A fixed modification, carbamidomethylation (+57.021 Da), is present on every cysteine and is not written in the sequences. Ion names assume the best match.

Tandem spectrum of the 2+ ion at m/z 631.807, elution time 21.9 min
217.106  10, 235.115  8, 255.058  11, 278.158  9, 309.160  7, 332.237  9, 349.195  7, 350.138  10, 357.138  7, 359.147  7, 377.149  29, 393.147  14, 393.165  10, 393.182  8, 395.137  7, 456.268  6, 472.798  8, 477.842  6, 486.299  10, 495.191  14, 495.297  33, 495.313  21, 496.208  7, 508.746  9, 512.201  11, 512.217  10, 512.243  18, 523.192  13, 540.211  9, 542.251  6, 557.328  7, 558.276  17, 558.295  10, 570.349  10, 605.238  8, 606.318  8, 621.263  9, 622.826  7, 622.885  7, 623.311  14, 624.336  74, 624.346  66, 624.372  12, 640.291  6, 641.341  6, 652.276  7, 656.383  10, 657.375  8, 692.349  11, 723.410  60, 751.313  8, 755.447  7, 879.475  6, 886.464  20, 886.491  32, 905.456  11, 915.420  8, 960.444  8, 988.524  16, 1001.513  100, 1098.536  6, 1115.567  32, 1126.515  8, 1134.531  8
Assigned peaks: 332.237 -> y3+ +GKK; 495.297 -> y4+ +Y; 624.336 -> y5+ +E; 723.410 -> y6+ +V; 886.464 -> y7+ +Y; 1001.513 -> y8+ +D; 1115.567 -> y9+ +N; 558.276 -> y9++; 377.149 -> b3+ +FND; 540.211 -> b4+ +Y; 606.318 -> y5-H2O+; 1098.536 -> y9-NH3+; 523.192 -> b4-NH3+; 621.263 -> b5-H2O+; 751.313 -> b6-NH3+; 512.217 -> a4+; 350.138 -> int. EYG; 393.147 -> int. NDY
Leading candidate: FNDYVEYGKK
Probability correct: 0.99
PTMs: none | Theoretical neutral mass: 1261.5979 Da | Explained intensity: 48% | Bonds covered: 7 of 9 | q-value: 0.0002

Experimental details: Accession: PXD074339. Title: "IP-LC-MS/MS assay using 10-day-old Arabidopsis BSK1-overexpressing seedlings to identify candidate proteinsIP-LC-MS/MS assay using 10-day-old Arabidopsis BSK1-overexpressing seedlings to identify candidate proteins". Origin (species): Arabidopsis thaliana. Sample details: material: seedlings; time: 10 days; extract: anti-GFP immunoprecipitation. Protein digestion was performed with trypsin. Fragmentation: CID; instrument: timsTOF Pro.